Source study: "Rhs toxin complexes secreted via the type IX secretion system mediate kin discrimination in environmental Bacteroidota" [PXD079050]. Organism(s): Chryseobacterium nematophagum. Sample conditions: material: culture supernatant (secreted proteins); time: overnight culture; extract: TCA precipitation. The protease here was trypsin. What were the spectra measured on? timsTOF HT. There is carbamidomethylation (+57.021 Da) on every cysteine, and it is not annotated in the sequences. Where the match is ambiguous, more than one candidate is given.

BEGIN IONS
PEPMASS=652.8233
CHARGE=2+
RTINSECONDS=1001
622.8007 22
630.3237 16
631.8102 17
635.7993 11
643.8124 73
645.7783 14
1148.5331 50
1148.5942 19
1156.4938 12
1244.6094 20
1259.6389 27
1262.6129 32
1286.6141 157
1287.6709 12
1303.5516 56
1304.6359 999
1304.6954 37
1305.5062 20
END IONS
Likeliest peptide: FEEEEGRRPR (0.60)
Fragment assignments: 1304.64 p; 643.81 p-18^2